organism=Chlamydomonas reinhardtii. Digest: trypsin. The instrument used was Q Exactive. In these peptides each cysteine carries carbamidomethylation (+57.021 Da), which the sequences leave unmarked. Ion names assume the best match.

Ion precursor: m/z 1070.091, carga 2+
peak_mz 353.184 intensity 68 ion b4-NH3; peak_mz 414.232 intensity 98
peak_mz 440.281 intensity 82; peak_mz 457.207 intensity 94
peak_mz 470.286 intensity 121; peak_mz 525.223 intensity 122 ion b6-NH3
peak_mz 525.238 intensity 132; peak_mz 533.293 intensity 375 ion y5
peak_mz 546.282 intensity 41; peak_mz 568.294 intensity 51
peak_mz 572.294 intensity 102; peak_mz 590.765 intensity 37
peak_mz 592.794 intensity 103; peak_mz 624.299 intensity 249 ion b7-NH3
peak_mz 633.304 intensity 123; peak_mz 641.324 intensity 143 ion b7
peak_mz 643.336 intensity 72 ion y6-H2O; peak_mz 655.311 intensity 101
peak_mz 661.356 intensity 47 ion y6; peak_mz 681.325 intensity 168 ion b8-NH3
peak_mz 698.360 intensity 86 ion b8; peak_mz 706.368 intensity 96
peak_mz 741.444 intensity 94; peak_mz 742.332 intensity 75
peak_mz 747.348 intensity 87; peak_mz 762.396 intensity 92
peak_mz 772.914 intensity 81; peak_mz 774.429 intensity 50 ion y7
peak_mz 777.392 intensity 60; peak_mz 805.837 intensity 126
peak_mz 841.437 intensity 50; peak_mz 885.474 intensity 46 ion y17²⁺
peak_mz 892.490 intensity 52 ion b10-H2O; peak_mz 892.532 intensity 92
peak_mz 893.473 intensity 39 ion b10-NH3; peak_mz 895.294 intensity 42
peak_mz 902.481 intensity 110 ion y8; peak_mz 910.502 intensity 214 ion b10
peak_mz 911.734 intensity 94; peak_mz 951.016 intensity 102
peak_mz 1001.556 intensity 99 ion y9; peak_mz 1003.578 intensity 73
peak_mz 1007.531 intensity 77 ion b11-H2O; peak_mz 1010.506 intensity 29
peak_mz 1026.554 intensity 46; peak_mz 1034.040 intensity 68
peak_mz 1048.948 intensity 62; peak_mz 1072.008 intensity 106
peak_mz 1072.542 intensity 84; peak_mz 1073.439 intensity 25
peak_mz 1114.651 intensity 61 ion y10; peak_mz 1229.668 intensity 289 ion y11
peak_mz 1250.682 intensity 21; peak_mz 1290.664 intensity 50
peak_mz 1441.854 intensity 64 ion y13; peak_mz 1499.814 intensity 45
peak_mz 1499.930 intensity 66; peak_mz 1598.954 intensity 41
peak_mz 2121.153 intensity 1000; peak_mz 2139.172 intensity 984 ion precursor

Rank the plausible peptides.
QLGAGDVGLVDLVQLQGSELK (confidence 99%)

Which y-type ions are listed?
y5, y6, y7, y8, y9, y10, y11, y13 and y17.

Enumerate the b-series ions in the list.
b7, b8 and b10.

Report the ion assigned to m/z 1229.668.
The ion y11 gives the peak at m/z 1229.668; it corresponds to the last 11 residues (DLVQLQGSELK), charge 1+.

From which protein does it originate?
Phototropin (PHOT, Q8LPD9), residues 409 to 429.